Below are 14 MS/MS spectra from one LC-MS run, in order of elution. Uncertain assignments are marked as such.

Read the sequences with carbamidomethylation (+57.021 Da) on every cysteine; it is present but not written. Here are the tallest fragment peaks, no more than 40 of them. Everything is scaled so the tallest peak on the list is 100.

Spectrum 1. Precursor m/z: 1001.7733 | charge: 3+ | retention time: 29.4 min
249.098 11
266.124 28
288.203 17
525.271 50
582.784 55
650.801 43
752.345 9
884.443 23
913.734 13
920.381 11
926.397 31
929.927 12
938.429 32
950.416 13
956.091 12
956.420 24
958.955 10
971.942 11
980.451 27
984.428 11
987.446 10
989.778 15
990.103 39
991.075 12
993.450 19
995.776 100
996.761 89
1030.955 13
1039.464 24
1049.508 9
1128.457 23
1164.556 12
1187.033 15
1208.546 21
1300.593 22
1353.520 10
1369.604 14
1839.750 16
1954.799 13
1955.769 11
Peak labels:
995.776 → prec-H2O+++
582.784 → y11++
525.271 → y10++
938.429 → y17++
926.397 → b9
266.124 → b2
956.420 → y27+++ isotope
1039.464 → y19++
1128.457 → b11
1839.750 → b17
1369.604 → y26++
1030.955 → y19-NH3++
1954.799 → b18
956.091 → y27+++
1164.556 → y11
929.927 → y17-NH3++
249.098 → b2-NH3
920.381 → b17++
987.446 → y18-NH3++
752.345 → y14++
Possible identities: {"HQGSSVSQDSDSERHSDDSERLSGSASR": 0.60}

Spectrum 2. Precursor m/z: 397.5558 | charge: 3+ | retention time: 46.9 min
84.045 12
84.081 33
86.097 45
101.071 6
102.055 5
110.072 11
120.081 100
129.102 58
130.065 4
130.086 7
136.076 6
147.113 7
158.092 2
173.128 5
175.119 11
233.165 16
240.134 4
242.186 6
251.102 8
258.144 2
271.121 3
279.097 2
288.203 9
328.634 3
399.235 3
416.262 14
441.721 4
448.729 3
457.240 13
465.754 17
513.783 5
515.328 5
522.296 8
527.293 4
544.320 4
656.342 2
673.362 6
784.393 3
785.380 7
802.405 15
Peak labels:
120.081 → F immonium
86.097 → L/I immonium
84.081 → K-NH3 immonium
465.754 → y7++
233.165 → a2
802.405 → y6
416.262 → y3
457.240 → y7-NH3++
84.045 → E-H2O immonium
175.119 → y1
288.203 → y2
522.296 → y8++
785.380 → y6-NH3
673.362 → y5
101.071 → Q immonium
242.186 → int. LK
513.783 → y8-NH3++
102.055 → E immonium
544.320 → y4
527.293 → y4-NH3
240.134 → int. KE-H2O
784.393 → y6-H2O
399.235 → y3-NH3
258.144 → int. KE
656.342 → y5-NH3
158.092 → y1-NH3
Possible identities: {"FLKEEQQLR": 0.99}
Modifications: none | Calculated monoisotopic mass: 1189.6455 Da | Source protein: Trichohyalin (TCHH, Q07283) | Organism: Homo sapiens | Residues whose order the peaks leave open: none

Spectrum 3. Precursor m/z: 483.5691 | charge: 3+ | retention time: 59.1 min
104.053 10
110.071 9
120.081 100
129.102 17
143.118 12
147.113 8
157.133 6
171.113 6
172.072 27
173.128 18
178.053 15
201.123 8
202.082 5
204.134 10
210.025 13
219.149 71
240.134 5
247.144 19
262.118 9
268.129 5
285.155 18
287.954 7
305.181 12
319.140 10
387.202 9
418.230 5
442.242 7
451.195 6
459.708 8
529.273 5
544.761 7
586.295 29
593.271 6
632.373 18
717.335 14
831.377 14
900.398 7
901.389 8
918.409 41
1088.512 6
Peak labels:
120.081 → F immonium
219.149 → a2
918.409 → y9
586.295 → y6
172.072 → int. NG
247.144 → b2
285.155 → int. NGL
173.128 → int. LS-CO
129.102 → y1-H2O
717.335 → y7
831.377 → y8
305.181 → y3
143.118 → int. GL-CO
319.140 → int. FNG
104.053 → M immonium
204.134 → y2
262.118 → int. FN
110.071 → H immonium
201.123 → int. LS
459.708 → y9++
147.113 → y1
901.389 → y9-NH3
442.242 → y4
544.761 → y11++
900.398 → y9-H2O
593.271 → y12-NH3++
451.195 → y9-NH3++
1088.512 → y11
171.113 → int. GL
202.082 → int. SN
529.273 → y5
Possible identities: {"VFNGLSNMGSHTGK": 0.99}
Modifications: none | Calculated monoisotopic mass: 1447.6878 Da | Source protein: Suprabasin (SBSN, Q6UWP8) | Organism: Homo sapiens | Residues whose order the peaks leave open: V1-F2, G4-L5

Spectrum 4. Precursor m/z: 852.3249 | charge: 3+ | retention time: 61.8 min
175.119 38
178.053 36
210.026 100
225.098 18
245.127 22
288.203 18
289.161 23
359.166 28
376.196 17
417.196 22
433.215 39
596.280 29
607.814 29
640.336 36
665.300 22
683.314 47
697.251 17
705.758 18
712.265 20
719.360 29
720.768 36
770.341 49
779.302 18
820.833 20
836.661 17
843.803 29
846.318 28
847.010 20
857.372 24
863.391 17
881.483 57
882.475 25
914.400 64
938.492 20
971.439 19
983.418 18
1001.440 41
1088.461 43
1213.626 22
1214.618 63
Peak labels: none made
Possible identities: no peptide assigned

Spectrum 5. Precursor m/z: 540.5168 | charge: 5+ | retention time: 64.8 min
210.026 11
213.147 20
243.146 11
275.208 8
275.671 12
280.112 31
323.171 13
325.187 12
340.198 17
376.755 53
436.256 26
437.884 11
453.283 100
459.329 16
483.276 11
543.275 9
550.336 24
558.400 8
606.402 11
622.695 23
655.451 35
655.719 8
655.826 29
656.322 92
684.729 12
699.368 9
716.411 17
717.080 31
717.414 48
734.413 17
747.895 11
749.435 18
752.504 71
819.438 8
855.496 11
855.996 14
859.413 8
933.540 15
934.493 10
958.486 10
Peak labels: none made
Possible identities: no peptide assigned

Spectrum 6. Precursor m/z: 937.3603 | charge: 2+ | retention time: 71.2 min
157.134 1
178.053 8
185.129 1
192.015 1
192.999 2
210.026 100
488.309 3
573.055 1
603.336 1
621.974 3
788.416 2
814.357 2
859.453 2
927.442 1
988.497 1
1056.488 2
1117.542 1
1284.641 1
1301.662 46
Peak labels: none made
Possible identities: no reliable match

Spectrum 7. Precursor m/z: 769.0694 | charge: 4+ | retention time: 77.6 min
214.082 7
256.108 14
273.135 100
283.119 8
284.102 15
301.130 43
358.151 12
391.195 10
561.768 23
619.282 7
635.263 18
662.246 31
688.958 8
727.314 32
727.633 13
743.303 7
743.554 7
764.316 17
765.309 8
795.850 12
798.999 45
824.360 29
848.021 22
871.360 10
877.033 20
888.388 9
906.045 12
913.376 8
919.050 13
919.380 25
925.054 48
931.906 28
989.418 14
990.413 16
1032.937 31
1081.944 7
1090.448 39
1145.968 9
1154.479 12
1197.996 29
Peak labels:
273.135 → a2
925.054 → y26+++
798.999 → y22+++
301.130 → b2
1090.448 → y20++
727.314 → y13++
1032.937 → y19++
824.360 → y15++
1197.996 → y22++
931.906 → y17++
561.768 → y10++
848.021 → y23+++
877.033 → y24+++
284.102 → b2-NH3
989.418 → y18++
1154.479 → y21++
906.045 → y25+++
358.151 → b3
795.850 → y14++
888.388 → y16++
1145.968 → y21-NH3++
688.958 → y19+++
283.119 → b2-H2O
619.282 → y11++
1081.944 → y20-NH3++
Possible identities: {"NWGSSFSQDSDSQGHSEDSERWSGSASR": 0.99}
Modifications: none | Calculated monoisotopic mass: 3072.2466 Da | Source protein: Filaggrin (FLG, P20930) | Organism: Homo sapiens | Residues whose order the peaks leave open: N1-W2, S16-E17, S19-R28

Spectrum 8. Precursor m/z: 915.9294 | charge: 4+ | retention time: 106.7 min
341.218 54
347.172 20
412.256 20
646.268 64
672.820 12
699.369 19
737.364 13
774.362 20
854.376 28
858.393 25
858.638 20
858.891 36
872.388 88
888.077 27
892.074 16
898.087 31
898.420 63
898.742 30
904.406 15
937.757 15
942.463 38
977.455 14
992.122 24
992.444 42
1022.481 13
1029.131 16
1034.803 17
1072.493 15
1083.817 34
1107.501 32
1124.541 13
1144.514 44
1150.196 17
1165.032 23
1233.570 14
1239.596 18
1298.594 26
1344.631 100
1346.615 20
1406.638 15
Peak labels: none made
Possible identities: unidentified

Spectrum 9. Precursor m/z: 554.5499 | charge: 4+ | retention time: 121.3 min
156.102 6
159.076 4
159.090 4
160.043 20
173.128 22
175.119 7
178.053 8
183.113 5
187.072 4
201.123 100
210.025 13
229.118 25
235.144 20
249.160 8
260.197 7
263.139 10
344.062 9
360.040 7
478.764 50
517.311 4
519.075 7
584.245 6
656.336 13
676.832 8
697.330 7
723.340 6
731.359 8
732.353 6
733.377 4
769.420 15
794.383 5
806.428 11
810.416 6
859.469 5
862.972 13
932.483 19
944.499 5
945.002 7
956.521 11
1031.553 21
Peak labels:
201.123 → a2
478.764 → y8++
229.118 → b2
235.144 → int. VY-CO
862.972 → y15++
806.428 → y14++
956.521 → y8
263.139 → int. VY
945.002 → y16++ isotope
260.197 → y2
697.330 → int. PGEHYI
584.245 → int. PGEHY
859.469 → y7
944.499 → y16++
187.072 → int. GE
159.076 → int. GE-CO
Possible identities: {"DIVYIGLRDVDPGEHYILK": 0.90}
Modifications: none | Calculated monoisotopic mass: 2214.1685 Da | Source protein: Arginase-1 (ARG1, P05089) | Organism: Homo sapiens | Residues whose order the peaks leave open: D1-I2, G6-D11, G13-I17, L18-K19

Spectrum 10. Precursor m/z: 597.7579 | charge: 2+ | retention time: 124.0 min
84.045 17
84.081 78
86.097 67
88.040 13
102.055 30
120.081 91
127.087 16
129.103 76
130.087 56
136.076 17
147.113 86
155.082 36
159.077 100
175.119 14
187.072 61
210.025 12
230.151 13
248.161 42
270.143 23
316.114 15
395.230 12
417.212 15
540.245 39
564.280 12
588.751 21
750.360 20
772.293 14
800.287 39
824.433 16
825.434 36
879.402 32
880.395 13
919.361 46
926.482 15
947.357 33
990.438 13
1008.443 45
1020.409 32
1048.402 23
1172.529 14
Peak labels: none made
Possible identities: no confident match

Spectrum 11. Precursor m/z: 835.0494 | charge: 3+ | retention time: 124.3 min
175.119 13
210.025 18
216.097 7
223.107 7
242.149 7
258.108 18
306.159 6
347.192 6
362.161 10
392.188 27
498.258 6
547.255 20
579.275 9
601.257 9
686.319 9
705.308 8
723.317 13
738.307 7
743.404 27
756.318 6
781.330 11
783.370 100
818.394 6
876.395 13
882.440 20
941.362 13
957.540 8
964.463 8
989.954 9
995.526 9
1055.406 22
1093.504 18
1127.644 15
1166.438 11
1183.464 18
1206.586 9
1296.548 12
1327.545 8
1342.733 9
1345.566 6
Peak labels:
783.370 → y7
392.188 → y7++
882.440 → y8
686.319 → y6
995.526 → y9
1327.545 → b14-H2O
223.107 → a2
738.307 → b7-H2O
756.318 → b7
1345.566 → b14
498.258 → y4
Possible identities: {"SYGGYEVVGGSSDSYLVPGMTYSK": 0.90}
Modifications: none | Calculated monoisotopic mass: 2502.1261 Da | Source protein: Corneodesmosin (CDSN, Q15517) | Organism: Homo sapiens | Residues whose order the peaks leave open: S1-V7, V8-S14, G19-M20, T21-K24

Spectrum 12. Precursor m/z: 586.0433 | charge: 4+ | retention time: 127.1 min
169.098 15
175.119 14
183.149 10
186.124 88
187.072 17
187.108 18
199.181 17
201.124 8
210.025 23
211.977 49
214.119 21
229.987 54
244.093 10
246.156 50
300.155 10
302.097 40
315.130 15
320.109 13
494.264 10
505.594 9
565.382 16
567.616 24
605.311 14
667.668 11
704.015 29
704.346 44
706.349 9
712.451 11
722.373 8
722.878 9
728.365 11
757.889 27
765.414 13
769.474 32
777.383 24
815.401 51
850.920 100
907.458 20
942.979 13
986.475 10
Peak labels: none made
Possible identities: no peptide assigned

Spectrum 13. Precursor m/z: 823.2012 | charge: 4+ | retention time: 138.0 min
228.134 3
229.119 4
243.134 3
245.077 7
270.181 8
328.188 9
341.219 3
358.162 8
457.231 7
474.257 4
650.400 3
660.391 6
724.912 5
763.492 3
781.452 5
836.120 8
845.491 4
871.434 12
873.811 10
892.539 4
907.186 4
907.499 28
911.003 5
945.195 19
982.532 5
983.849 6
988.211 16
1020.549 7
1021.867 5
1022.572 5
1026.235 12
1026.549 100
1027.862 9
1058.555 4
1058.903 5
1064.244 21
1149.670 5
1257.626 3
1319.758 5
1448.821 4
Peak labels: none made
Possible identities: no confident match

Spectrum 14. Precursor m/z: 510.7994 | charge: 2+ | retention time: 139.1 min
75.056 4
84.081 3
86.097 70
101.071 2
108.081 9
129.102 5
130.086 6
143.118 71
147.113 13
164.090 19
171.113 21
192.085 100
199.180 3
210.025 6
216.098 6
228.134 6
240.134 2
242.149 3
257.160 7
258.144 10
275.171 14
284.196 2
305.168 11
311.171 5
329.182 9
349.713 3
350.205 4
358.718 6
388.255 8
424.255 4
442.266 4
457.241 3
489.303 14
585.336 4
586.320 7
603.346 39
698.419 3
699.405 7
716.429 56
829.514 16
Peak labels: none made
Possible identities: no confident match

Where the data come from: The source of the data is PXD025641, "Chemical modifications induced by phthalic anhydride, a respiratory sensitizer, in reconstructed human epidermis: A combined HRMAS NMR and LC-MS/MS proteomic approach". The sample analysed here came from Homo sapiens. Sample conditions: material: reconstructed human epidermis. Proteolytic enzyme: trypsin. Analysis was carried out on Q Exactive HF.